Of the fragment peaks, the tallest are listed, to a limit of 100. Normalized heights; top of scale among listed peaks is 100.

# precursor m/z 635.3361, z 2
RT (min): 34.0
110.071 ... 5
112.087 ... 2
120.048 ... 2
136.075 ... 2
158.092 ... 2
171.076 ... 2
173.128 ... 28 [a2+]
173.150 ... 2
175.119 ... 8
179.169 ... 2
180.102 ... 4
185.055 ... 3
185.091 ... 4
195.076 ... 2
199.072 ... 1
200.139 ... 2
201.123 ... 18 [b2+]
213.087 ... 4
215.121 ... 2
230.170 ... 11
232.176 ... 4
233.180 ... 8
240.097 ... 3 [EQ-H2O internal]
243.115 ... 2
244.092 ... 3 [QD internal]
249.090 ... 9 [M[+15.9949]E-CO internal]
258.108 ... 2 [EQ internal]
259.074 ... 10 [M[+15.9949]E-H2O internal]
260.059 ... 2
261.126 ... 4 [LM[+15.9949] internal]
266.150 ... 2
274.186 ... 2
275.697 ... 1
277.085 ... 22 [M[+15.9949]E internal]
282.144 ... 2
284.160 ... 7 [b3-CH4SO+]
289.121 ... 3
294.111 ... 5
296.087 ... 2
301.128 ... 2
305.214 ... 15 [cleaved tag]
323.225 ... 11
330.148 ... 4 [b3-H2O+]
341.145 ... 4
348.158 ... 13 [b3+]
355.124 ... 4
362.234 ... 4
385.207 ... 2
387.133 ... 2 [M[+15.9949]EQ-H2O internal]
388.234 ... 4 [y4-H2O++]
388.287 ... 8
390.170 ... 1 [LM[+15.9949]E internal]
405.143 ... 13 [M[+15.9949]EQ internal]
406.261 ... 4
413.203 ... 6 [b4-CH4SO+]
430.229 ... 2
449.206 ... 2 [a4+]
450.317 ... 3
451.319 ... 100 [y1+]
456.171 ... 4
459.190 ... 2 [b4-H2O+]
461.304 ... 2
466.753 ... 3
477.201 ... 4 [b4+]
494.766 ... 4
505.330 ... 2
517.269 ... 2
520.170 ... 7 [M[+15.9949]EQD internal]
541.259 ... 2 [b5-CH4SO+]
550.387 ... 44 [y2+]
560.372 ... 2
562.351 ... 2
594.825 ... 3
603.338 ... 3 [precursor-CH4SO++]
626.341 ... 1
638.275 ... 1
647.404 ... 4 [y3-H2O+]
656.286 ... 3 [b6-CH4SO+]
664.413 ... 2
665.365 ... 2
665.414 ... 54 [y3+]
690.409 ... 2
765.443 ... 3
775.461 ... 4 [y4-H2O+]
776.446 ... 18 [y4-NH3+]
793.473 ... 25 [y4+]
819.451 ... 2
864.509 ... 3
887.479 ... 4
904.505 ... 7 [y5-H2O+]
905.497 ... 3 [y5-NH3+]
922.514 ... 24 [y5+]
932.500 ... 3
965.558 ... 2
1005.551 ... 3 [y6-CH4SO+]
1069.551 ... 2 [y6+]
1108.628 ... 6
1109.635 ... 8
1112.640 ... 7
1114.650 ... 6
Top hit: SLM[+15.9949]EQDVK[+304.2071]
Confidence: almost certain
PTMs: oxidation on M3 and a TMTpro tag on K8 | Formula: C47[13C]7H93N11[15N]2O19S | Calculated mass: 1268.6607 Da | Error: -2.4 ppm | Share of listed intensity explained: 69% | Cleavages seen: 6 of 7 | Protein match: Fermitin family homolog 2 (FERMT2, Q96AC1) | Species: Homo sapiens | Observed mass: 1268.658 Da

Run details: Source species: Homo sapiens. The protein sample was treated with trypsin for digestion. For these measurements the instrument was Orbitrap Exploris 480 and fragmentation was done by HCD.